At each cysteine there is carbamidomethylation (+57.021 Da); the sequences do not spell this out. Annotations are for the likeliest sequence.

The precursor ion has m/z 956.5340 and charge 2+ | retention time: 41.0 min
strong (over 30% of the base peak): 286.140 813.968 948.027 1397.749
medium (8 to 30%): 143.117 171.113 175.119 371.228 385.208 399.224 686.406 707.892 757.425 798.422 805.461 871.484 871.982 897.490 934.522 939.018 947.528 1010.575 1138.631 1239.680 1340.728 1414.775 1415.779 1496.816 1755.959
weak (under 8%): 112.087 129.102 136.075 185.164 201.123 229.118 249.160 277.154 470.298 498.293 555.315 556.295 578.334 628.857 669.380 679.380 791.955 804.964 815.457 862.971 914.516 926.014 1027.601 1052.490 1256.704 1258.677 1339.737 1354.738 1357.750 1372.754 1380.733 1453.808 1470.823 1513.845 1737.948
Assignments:
- y1 +R, 175.12
- y5, 686.41
- y7 +VE, 914.52
- y8 +I, 1027.60
- y9^2+ +Q, 578.33
- y10 +T, 1256.70
- y10^2+, 628.86
- y11 +T, 1357.75
- y11^2+, 679.38
- y12 +G, 1414.78
- y12^2+, 707.89
- y13 +V, 1513.85
- y13^2+, 757.43
- y14^2+ +I, 813.97
- y15^2+ +D, 871.48
- b2 +GI, 171.11
- b3 +D, 286.14
- b4 +I, 399.22
- b5 +V, 498.29
- b6 +G, 555.32
- b13, 1339.74
- b16 +NQR, 1737.95
- y4-NH3, 556.30
- y5-NH3, 669.38
- y6-NH3, 798.42
- y7-NH3, 897.49
- y8-NH3, 1010.58
- y9-NH3, 1138.63
- y10-NH3, 1239.68
- y11-NH3, 1340.73
- y12-NH3, 1397.75
- y13-NH3, 1496.82
- y14-H2O^2+, 804.96
- y14-NH3^2+, 805.46
- y15-NH3^2+, 862.97
- a2, 143.12
- a4, 371.23
- a5, 470.30
- parent-H2O^2+, 947.53
- parent-NH3^2+, 948.03
- int ID-CO, 201.12
- int ID, 229.12
- int DIVG, 385.21
- imm. R-NH3, 112.09
- y15^2+ M+1, 871.98
- y12 M+1, 1415.78
Top hit: GIDIVGTTQIVELNQRR (confidence 99%)
Modifications: none
Elemental formula: C81H142N26O27
Calculated mass: 1911.0538 Da
Mass error: -0.2 ppm
Matched intensity: 86%
Bonds covered: 12 of 16
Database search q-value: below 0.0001
From protein: Fructose-1,6-bisphosphatase class 3 (fbp, A0A2D3L4N5)
Residues whose order the peaks leave open: G1-I2, V11-E12, N14-R16

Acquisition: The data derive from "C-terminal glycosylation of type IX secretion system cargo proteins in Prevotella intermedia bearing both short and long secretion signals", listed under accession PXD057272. Source organism: Prevotella intermedia ATCC 25611 = DSM 20706. Experimental condition: strain: ATCC 25611; medium: brain-heart infusion and tryptic soy broth with hemin, vitamin K and cysteine; time: 24 h growth. The protease used was trypsin. Measurements were performed with Orbitrap Fusion Lumos as the instrument.